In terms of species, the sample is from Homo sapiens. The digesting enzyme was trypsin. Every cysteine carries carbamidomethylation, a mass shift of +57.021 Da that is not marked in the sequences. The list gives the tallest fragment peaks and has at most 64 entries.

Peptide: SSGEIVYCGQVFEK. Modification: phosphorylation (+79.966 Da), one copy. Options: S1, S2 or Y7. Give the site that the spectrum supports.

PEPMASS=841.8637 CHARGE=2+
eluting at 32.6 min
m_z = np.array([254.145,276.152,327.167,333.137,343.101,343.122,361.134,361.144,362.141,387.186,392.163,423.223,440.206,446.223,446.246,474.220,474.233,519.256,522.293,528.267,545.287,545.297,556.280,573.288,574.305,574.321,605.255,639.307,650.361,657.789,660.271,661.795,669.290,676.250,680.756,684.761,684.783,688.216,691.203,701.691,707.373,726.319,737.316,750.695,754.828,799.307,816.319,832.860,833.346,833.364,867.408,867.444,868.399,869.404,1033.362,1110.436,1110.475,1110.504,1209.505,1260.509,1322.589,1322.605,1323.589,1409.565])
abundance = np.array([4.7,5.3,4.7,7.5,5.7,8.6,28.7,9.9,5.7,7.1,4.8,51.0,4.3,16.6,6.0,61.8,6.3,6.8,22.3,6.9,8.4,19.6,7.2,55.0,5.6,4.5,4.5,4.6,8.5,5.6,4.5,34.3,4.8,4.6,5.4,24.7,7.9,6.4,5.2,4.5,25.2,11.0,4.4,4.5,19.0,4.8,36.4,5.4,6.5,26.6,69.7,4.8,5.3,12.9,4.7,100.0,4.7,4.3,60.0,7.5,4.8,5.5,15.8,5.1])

The site is Y7, and the peptide is written SSGEIVY[Phospho]CGQVFEK. Judged by b5 at 474.220, y8 at 1110.436 and y9 at 1209.505, the fit is to Y7 and not to S2. Looking at b5 at 474.220, y8 at 1110.436 and y9 at 1209.505, the match is with Y7, not with S1.

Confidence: 0.99
Identified fragments: 1110.44 y8 | 867.41 y7 | 474.22 b5 | 1209.51 y9 | 573.29 b6 | 423.22 y3 | 816.32 b7 | 661.80 y10 2+ | 361.13 b4 | 707.37 y6 | 522.29 y4 | 545.30 a6 | 754.83 y12 2+ | 446.22 a5 | 726.32 y11 2+ | 343.12 b4-H2O | 1260.51 b11 | 387.19 SGEI internal | 833.35 prec-NH3 2+ | 832.86 prec-H2O 2+ | 276.15 y2 | 1322.59 y10 | 1033.36 b9 | 605.26 y9 2+